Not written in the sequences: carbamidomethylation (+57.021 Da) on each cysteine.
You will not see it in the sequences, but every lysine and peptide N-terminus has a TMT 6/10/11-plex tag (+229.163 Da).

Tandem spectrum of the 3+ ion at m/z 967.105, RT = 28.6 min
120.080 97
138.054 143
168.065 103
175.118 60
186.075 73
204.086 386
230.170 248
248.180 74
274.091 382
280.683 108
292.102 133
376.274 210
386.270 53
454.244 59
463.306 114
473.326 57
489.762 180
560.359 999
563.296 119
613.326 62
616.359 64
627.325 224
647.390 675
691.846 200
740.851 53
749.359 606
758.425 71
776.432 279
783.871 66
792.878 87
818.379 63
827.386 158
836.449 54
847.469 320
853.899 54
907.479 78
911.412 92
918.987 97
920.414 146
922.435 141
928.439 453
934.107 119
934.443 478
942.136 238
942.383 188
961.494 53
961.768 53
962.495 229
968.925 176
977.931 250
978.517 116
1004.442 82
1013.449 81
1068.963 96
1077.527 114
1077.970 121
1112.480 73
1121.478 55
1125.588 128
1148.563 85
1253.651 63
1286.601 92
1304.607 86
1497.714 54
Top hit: RTEGYAAFQEDSS[Phospho]ADDAESPSK
Match confidence: 0.60
Alternative assignments: RTEGYAAFQEDS[Phospho]SADDAESPSK, 0.35
The doubt is over which residue is modified.
Protein match: RalA-binding protein 1 (ralbp1, Q6NYN4)
Protein positions: 82-103
Ions assigned (top candidate): 376.274 y1, 463.306 y2, 560.359 y3, 280.683 y3^2, 647.390 y4, 776.432 y5, 847.469 y6, 962.495 y7, 1077.527 y8, 1148.563 y9, 386.270 b1, 616.359 b3, 836.449 b5, 907.479 b6, 454.244 b6^2, 978.517 b7, 489.762 b7^2, 1125.588 b8, 563.296 b8^2, 1253.651 b9, 627.325 b9^2, 691.846 b10^2, 1497.714 b11, 749.359 b11^2, 792.878 b12^2, 758.425 y5-H2O, 1304.607 y11-H3PO4, 961.494 b7-NH3, 740.851 b11-NH3^2, 783.871 b12-H2O^2, 827.386 b13-H3PO4^2, 920.414 b15-H3PO4^2, 977.931 b16-H3PO4^2, 1013.449 b17-H3PO4^2, 1077.970 b18-H3PO4^2, 1121.478 b19-H3PO4^2, 934.443 precursor-H3PO4^3, 120.080 F immonium, 230.170 intact tag

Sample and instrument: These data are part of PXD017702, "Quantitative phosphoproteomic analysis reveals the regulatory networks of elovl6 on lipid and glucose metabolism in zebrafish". Source organism: Danio rerio. The sample: material: liver; extract: IMAC phosphopeptide enrichment; tmt mix: wild type and elovl6 knockout livers. Digestion was done with trypsin. Note that the data were acquired on Q Exactive Plus with HCD fragmentation.